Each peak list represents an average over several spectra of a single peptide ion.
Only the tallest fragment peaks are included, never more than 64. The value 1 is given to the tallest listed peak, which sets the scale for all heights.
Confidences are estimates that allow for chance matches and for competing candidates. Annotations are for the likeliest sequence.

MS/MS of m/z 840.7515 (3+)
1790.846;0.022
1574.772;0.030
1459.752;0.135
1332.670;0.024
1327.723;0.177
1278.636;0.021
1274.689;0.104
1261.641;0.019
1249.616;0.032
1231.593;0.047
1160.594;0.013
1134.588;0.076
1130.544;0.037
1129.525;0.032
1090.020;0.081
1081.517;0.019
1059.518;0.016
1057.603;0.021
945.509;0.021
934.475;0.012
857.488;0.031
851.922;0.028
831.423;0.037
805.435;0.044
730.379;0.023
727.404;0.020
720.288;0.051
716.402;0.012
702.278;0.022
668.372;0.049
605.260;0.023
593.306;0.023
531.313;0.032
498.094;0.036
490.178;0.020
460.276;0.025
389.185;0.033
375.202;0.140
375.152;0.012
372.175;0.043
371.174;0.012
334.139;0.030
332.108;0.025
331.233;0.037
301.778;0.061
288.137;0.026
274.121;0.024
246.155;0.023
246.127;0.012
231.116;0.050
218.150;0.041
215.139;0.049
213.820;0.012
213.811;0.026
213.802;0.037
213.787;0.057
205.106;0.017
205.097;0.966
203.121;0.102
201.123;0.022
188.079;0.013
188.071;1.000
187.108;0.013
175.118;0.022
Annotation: y2-NH3 (201.123); y2 (218.150); y3 (331.233); y4 (460.276); y5 (531.313); y6 (668.372); y7 (805.435); y8 (934.475); y20++ (1090.020); y10 (1134.588); y11 (1249.616); y13 (1459.752); y14 (1574.772); y16 (1790.846)
Candidate: NVKMVGTTDDPIDSLEHHAEIAK
Confidence: 99%
Calculated mass: 2519.2326 Da | Matched intensity: 15% | Bonds covered: 13 of 22 | Source protein: Uronate isomerase (uxaC, P0A8G3) | Residues: 150-172 | Residues whose order the peaks leave open: N1-K3, M4-T7, T8-D9, P11-I12, S14-L15, A22-K23

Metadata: Source organism: Escherichia coli. The spectra were recorded with HCD fragmentation.